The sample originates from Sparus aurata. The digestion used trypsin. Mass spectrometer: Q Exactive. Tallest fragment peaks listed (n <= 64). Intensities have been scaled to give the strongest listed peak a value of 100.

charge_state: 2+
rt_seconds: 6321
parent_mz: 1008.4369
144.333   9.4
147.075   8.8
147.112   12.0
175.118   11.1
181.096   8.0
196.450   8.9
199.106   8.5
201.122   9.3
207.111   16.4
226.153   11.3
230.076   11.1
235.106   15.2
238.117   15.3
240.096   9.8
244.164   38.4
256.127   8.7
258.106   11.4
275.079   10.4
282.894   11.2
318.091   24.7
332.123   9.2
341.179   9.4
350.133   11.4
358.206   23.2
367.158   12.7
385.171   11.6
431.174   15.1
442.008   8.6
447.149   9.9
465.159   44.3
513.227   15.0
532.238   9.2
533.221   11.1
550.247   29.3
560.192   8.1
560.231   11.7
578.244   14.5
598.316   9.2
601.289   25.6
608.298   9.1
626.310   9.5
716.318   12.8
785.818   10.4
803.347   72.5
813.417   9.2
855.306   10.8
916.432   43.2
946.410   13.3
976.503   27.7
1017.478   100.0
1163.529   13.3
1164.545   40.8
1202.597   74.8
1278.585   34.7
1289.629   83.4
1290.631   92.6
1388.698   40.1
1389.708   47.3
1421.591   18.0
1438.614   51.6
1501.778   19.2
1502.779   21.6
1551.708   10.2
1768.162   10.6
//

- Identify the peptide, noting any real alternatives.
  FSDDLC[Carbamidomethyl]NFTLSDNENPK
Confidence in the match: 0.99

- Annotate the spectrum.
  1017.478 y9, 803.347 y7, 1438.614 y12, 465.159 b4, 916.432 y8, 1164.545 y10, 244.164 y2, 1278.585 y11, 550.247 a5, 601.289 y5, 318.091 int SDD, 358.206 y3, 1421.591 y12-NH3, 207.111 a2, 235.106 b2, 431.174 int SDDL, 578.244 b5, 716.318 y6, 147.112 y1, 560.231 b5-H2O, 350.133 b3, 226.153 y2-H2O, 230.076 int DN, 275.079 int C[Carbamidomethyl]N, 1551.708 y13, 447.149 b4-H2O, 341.179 y3-NH3, 201.122 int LS, 332.123 b3-H2O
Apparently also in the isolation window: GPTEQLVSPEPEVYAIER/2 at m/z 1007.52, with 175.118 y1, 256.127 b3, 385.171 b4, 513.227 b5, 626.310 b6, 976.503 y8, 1202.597 y10, 1289.629 y11, 1388.698 y12, 1501.778 y13